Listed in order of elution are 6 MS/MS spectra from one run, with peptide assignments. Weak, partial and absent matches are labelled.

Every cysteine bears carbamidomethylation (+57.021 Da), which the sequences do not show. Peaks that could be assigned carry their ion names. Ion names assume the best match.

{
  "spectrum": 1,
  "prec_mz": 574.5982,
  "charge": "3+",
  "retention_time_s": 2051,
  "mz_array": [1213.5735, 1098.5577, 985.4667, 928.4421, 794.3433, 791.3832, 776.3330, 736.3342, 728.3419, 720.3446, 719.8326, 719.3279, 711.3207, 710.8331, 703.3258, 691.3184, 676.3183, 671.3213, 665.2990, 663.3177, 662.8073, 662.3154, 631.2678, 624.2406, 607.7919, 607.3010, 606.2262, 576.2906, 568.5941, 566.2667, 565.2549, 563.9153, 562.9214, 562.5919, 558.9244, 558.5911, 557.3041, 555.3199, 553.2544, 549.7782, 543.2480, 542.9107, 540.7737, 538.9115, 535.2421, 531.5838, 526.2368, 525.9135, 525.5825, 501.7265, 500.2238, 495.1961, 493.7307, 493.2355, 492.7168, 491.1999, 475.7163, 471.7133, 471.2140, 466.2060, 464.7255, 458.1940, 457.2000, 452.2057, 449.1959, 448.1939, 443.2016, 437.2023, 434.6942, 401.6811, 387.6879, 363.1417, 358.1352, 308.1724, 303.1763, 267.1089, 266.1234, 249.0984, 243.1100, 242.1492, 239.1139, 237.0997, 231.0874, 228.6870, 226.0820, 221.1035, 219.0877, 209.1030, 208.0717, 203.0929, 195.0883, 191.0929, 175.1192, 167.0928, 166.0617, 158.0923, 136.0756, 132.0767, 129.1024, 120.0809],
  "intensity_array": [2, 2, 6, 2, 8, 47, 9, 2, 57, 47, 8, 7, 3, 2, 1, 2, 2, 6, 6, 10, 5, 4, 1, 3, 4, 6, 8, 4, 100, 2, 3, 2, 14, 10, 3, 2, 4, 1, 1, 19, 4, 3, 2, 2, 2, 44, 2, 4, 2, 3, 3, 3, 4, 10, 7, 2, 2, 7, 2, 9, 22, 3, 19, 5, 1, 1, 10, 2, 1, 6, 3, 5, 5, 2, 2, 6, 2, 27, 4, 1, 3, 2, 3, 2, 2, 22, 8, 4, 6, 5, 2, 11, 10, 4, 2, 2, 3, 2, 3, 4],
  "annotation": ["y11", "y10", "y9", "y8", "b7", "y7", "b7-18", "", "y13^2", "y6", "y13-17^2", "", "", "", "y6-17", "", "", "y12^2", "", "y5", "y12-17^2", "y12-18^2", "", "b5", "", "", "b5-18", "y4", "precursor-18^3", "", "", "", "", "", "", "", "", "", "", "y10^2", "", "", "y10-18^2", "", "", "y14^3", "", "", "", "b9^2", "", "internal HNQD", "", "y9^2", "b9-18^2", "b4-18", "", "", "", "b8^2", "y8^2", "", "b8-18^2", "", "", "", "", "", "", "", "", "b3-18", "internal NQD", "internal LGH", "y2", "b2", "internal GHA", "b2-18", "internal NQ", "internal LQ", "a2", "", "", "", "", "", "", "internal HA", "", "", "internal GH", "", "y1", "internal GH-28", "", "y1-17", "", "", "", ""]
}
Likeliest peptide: [Acetyl]-SHNQDLGHAGSCLQR
Confidence in the match: 0.85
Modified residues: acetylation on the N-terminus
Error: +1.6 ppm
Cleavages seen: 13 of 14

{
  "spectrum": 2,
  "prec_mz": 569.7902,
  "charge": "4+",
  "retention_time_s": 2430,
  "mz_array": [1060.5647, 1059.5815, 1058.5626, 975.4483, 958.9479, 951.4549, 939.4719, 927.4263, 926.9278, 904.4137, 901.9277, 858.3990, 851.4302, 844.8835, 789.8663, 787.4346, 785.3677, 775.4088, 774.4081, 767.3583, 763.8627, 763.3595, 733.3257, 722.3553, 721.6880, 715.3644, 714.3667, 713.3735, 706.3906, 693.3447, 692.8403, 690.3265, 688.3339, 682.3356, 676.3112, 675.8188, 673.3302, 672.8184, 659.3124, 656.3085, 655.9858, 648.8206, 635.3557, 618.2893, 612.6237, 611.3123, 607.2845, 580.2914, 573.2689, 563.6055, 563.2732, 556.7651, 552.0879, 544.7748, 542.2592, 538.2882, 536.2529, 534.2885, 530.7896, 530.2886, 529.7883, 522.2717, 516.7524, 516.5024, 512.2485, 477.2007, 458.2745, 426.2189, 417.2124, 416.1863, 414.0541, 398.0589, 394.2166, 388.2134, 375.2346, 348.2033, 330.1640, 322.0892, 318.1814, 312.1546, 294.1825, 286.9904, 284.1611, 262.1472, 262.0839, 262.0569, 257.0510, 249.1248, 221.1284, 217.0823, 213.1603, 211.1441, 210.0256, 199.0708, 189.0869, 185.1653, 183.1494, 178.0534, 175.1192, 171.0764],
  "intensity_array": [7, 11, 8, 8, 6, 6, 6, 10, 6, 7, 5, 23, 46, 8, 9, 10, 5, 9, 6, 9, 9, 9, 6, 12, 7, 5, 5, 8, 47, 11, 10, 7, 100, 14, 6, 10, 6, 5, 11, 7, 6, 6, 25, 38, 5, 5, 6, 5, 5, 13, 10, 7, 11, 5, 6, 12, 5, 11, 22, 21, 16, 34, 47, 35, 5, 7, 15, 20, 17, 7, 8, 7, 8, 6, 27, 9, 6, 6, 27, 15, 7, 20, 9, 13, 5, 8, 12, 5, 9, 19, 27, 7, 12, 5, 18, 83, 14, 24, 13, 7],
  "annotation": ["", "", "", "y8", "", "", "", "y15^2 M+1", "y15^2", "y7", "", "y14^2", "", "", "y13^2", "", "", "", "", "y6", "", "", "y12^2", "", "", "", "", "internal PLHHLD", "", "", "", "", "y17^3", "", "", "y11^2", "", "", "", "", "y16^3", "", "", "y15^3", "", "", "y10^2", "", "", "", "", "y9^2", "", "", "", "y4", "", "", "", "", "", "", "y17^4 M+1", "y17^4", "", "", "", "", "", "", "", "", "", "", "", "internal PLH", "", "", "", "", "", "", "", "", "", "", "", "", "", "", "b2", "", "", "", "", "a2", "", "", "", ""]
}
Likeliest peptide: IVPLHHLDHTHAHNDYLDK via the M+1 peak
Confidence in the match: 0.99
Modified residues: none
Cleavages seen: 13 of 18
Protein's organism: Pristionchus pacificus

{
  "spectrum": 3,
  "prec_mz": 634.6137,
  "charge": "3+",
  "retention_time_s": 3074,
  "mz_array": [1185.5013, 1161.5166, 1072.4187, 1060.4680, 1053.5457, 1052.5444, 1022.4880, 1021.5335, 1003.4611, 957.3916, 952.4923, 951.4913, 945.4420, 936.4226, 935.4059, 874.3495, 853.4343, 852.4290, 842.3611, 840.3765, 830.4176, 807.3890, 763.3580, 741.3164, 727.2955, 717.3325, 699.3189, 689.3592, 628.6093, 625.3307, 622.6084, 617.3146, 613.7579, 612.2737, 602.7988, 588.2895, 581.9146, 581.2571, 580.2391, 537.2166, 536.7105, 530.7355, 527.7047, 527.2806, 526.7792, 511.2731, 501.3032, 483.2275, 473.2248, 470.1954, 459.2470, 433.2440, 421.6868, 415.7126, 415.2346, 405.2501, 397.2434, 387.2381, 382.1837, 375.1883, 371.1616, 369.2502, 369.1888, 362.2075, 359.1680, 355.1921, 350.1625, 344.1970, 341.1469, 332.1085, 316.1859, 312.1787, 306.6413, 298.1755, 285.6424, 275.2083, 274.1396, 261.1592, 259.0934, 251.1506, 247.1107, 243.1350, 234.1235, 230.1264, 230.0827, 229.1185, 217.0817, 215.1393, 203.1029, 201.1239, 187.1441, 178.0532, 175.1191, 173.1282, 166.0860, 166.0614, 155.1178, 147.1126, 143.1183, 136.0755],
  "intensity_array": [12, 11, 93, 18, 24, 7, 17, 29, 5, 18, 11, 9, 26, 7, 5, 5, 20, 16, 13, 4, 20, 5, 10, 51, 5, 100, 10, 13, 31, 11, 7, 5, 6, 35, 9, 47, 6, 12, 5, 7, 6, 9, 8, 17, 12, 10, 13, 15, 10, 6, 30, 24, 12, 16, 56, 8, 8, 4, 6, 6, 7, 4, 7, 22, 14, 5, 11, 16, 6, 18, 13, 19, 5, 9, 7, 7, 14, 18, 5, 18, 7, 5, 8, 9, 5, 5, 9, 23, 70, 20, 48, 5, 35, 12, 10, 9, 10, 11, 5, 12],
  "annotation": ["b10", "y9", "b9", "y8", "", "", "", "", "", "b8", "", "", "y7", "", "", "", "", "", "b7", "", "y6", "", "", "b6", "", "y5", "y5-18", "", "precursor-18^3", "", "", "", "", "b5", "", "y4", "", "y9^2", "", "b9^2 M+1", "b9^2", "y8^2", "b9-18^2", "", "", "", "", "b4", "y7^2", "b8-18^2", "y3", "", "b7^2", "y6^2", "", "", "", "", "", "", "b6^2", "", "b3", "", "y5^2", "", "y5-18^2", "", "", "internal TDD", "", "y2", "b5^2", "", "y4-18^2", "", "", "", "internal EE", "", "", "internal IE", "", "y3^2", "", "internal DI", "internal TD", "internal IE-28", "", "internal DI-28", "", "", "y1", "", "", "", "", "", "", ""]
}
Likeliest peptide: [Delta:H(2)C(2)]-RADNEETDDIEEFHR
Confidence in the match: 0.55

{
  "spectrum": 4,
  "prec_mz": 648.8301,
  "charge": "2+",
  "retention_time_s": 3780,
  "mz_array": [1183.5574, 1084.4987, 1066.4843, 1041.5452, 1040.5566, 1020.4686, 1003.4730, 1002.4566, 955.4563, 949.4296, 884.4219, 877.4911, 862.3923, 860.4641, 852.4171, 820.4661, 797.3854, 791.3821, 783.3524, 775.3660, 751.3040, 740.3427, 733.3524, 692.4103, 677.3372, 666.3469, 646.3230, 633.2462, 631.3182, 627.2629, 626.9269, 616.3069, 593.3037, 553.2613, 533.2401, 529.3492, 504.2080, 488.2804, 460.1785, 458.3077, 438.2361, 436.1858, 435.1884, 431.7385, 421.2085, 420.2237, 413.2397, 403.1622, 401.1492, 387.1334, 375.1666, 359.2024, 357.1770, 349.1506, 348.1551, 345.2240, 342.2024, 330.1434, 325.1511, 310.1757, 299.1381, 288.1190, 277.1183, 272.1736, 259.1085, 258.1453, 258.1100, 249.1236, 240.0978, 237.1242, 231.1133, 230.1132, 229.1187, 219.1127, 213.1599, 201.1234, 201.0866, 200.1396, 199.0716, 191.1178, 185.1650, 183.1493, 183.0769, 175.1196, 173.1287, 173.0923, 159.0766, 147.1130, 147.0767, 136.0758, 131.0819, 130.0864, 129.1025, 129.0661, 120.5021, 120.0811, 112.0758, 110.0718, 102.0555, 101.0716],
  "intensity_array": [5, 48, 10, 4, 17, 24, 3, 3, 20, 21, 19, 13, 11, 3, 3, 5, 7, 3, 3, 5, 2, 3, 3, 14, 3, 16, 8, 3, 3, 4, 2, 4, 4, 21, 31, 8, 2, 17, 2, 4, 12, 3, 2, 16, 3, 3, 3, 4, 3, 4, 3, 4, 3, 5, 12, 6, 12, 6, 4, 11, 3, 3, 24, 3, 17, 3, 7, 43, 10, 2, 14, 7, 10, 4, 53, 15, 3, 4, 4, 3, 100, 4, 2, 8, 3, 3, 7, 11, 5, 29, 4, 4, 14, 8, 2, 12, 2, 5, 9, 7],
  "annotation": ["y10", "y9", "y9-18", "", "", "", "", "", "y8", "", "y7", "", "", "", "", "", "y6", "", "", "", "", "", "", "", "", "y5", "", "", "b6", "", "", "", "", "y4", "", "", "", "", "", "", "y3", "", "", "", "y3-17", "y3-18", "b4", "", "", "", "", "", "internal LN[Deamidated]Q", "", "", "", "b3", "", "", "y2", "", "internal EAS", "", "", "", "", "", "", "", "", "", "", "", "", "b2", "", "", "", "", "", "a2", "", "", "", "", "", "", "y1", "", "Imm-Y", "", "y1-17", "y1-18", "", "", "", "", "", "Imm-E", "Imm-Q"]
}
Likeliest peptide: LVEASMLN[Deamidated]QYK
Confidence in the match: 0.99
Modified residues: deamidation on N8
Error: +1.9 ppm
Cleavages seen: 10 of 10

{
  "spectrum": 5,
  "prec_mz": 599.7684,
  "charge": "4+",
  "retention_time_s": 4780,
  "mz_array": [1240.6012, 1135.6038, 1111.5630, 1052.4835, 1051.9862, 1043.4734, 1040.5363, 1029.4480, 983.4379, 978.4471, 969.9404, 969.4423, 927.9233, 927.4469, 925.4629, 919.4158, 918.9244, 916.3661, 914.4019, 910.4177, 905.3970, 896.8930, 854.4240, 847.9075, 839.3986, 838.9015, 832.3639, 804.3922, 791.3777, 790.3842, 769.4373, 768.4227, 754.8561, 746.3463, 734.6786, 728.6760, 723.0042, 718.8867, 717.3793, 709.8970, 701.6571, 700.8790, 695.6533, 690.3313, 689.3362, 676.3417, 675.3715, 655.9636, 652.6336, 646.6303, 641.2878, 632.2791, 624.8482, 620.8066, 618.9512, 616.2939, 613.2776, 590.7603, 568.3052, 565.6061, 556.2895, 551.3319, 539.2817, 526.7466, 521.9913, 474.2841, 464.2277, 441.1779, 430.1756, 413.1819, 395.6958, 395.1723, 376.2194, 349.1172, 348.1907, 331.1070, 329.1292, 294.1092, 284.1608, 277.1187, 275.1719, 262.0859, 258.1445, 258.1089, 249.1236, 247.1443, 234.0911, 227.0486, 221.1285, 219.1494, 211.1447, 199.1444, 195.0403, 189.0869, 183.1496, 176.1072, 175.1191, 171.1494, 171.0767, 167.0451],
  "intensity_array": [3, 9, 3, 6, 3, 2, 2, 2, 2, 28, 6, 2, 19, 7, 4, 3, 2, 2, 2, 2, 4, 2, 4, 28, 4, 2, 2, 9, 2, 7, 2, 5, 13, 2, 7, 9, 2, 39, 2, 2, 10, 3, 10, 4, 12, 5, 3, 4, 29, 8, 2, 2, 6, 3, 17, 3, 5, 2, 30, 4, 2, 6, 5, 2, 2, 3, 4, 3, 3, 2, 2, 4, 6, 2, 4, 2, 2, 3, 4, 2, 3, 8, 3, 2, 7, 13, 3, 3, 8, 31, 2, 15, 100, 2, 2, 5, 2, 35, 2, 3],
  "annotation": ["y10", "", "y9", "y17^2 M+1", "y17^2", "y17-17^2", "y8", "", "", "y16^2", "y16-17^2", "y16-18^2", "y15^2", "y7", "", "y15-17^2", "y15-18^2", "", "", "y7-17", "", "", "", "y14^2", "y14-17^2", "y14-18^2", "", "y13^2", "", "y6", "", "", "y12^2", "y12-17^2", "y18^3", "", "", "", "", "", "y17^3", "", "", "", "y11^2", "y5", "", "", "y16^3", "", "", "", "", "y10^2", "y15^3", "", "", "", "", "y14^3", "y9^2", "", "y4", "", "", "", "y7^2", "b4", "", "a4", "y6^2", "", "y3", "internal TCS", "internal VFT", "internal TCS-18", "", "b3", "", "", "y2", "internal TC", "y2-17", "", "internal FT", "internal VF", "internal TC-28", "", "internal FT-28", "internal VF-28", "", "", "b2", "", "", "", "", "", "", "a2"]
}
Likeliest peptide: GDVFTCSVMHEALHNHYTQK with a sodium ion in place of a proton (+21.982 Da); the site is not settled
Confidence in the match: 0.90

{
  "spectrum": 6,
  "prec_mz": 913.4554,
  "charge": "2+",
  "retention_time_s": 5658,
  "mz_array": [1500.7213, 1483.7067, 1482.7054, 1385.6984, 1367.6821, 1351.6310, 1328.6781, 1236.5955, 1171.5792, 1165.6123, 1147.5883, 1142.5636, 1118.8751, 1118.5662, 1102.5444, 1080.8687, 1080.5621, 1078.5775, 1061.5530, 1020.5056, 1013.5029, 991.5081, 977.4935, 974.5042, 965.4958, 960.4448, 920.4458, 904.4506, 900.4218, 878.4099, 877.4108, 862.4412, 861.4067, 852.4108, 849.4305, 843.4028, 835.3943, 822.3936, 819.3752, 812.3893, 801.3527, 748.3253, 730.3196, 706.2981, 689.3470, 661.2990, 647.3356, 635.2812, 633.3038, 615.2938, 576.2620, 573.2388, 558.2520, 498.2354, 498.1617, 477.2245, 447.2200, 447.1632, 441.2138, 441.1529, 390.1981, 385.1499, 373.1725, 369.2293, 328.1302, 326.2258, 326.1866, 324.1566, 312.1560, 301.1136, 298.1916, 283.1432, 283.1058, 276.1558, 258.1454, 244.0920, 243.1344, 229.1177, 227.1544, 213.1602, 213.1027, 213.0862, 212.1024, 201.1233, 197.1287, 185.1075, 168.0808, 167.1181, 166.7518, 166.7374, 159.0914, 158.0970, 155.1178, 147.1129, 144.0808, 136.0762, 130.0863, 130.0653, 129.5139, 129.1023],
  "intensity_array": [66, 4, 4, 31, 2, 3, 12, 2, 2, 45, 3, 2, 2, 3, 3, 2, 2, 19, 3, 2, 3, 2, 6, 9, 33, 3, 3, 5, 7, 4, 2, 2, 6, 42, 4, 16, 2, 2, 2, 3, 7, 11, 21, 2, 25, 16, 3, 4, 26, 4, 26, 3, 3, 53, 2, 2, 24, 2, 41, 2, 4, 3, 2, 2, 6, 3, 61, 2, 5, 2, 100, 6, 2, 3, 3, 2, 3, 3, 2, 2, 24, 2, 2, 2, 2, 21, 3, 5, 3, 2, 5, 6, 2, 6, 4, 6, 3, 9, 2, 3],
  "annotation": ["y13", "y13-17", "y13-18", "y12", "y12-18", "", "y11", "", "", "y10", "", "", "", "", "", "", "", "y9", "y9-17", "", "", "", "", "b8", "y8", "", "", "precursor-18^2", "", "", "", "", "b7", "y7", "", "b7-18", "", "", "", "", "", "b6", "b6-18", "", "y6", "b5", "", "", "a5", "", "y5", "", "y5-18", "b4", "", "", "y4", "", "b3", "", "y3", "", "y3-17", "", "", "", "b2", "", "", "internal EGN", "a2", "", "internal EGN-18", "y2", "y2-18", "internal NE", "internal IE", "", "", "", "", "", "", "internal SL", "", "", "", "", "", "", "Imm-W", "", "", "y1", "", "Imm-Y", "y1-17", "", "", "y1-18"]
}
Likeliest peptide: [Delta:H(2)C(2)]-LWDGYSLLYIEGNEK
Confidence in the match: 0.85
Modified residues: an acetaldehyde adduct on the N-terminus
Error: +1.5 ppm
Cleavages seen: 13 of 14

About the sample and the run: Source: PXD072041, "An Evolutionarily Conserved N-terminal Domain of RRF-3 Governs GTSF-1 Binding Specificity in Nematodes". The study's record names Caenorhabditis briggsae and Pristionchus pacificus. Experimental condition: material: whole animals (gravid adults); genotype: wild type; treatment: IgG control (rabbit IgG); time: adult; extract: immunoprecipitation. Protein cleavage by trypsin. Instrument used: Q Exactive Plus. Fragmentation used: HCD.